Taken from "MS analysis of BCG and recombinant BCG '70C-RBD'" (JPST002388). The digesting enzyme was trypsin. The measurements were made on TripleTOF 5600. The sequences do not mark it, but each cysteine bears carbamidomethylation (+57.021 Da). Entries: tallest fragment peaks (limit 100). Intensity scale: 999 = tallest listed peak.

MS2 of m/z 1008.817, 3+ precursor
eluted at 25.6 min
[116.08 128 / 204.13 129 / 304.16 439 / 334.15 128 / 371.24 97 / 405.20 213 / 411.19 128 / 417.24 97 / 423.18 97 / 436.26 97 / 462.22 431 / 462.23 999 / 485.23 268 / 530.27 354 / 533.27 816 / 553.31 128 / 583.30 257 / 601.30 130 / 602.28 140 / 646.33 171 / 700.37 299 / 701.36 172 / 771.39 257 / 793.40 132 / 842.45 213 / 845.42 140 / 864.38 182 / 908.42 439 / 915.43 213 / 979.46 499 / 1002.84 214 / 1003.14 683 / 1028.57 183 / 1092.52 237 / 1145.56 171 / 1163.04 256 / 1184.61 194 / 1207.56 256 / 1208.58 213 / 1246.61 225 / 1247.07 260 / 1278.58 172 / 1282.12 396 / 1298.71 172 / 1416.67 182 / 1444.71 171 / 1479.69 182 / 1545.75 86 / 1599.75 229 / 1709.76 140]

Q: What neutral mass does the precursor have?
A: Neutral mass: 3023.429 Da; formula: (m/z − 1.00728) × 3.

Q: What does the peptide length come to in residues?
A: Number of residues: 30.

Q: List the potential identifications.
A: FDAPVAVAADNLIM[Oxidation]TGGSADLADM[Oxidation]IAGTER [99%]

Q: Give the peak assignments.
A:
304.16: y2
334.15: b3
405.20: y3
462.23: y4
530.27: b5
533.27: y5
583.30: b6-H2O
601.30: b6
646.33: y6
700.37: b7
771.39: b8
793.40: y7
842.45: b9
864.38: y17++
908.42: y8
979.46: y9
1002.84: prec-H2O+++
1003.14: prec-NH3+++
1092.52: y10
1163.04: y23++
1184.61: b12
1207.56: y11
1278.58: y12
1444.71: b14
1479.69: y15
1545.75: b15
1709.76: y17-H2O

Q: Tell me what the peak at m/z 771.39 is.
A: Peak m/z 771.39 -> b8: the first 8 residues (FDAPVAVA), charge 1+.